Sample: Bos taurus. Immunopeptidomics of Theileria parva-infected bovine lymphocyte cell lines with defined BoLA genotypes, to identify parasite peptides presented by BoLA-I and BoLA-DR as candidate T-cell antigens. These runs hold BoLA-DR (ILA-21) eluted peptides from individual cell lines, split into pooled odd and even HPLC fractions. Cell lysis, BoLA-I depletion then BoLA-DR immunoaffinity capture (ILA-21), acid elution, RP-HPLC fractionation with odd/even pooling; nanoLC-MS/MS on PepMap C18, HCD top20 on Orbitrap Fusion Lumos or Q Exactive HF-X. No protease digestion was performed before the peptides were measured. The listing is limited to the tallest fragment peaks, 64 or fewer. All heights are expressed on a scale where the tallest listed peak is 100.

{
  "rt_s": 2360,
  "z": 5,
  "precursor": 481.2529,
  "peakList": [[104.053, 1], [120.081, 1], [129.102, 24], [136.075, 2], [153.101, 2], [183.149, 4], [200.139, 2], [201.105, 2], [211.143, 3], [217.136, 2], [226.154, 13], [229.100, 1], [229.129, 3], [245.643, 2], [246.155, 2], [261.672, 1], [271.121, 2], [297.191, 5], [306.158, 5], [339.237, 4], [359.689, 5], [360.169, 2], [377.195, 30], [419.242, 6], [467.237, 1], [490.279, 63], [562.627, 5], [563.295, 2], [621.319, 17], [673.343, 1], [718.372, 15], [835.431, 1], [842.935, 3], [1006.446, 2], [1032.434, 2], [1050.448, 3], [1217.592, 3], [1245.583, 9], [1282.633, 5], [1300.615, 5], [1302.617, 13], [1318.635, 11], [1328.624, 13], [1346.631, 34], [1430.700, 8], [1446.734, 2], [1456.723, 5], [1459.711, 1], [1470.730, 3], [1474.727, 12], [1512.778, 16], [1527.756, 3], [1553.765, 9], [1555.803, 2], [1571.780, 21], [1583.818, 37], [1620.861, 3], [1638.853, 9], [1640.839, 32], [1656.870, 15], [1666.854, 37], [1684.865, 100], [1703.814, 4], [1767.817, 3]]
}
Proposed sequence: LPKPAKPM[Oxidation]SQMRMATPMLMRA
Match confidence: very weak, 35%
Other contenders: LPKPAKPMSQM[Oxidation]RMATPMLMRA (very weak, 35%); LPKPAKPMSQMRM[Oxidation]ATPMLMRA (very weak, 25%)
These differ only in where the modification sits.
Measured neutral mass: 2401.228 Da
Matched peaks (top candidate): {"immonium M": 104.053, "a2+": 183.149, "internal AK": 200.139, "internal PM-CO": 201.105, "b2+": 211.143, "internal PK": 226.154, "internal PM": 229.100, "y2-NH3+": 229.129, "y4++": 245.643, "y2+": 246.155, "internal KPA": 297.191, "b3+": 339.237, "y6++": 359.689, "y3-NH3+": 360.169, "y3+": 377.195, "y4+": 490.279, "y5+": 621.319, "y6+": 718.372, "b15++": 842.935, "b13+": 1512.778, "b14+": 1583.818, "b15-CH4SO+": 1620.861, "a15+": 1656.870, "b15-H2O+": 1666.854, "b15+": 1684.865, "y15-CH4SO+": 1703.814, "y15+": 1767.817}